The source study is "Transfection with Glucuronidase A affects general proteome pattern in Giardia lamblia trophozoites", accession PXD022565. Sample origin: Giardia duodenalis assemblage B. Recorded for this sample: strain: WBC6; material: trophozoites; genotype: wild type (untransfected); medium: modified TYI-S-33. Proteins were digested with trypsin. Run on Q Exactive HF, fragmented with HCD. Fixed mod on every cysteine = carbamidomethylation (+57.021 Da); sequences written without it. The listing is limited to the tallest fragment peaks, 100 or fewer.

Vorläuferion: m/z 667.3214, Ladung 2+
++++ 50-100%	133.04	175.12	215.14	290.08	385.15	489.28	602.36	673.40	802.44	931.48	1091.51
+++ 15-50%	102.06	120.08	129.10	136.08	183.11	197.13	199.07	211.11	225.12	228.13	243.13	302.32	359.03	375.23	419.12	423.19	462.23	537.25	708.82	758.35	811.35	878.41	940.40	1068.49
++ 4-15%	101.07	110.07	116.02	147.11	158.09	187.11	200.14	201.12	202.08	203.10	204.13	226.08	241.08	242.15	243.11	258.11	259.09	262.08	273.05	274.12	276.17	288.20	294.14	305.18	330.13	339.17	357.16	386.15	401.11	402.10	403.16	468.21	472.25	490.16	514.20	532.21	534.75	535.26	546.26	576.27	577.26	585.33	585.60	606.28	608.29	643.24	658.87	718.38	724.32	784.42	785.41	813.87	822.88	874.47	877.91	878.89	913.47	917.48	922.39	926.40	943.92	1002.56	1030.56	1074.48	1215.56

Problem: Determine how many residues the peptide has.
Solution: A total of 11 residues.

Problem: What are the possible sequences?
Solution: ELCEEAINSIR [99%]

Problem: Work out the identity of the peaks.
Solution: y1 175.12, y2 288.20, y3 375.23, y4 489.28, y5 602.36, y6 673.40, y7 802.44, y8 931.48, y9 1091.51, y9 2+ 546.26, b2 243.13, b3 403.16, b4 532.21, y1-NH3 158.09, y4-NH3 472.25, y5-NH3 585.33, y7-H2O 784.42, y7-NH3 785.41, y8-H2O 913.47, y9-NH3 1074.48, y9-H2O 2+ 537.25, b2-H2O 225.12, b3-H2O 385.15, b4-H2O 514.20, b5-H2O 643.24, a1 102.06, a2 215.14, int SI-H2O 183.11, int SI 201.12, int NS 202.08, int EE-H2O 241.08, int EE 259.09, int CE-CO 262.08, int LC 274.12, int CE 290.08, int EEA 330.13, int CEE-H2O 401.11, int CEE 419.12, int CEEA 490.16, imm(C(cam)) 133.04
Probably co-isolated: LNQEVSNFKESFDASER/3 at m/z 667.32, with b2 228.13, y4 462.23, y5 577.26, y7 811.35, y8 940.40, y9 1068.49, y10 1215.56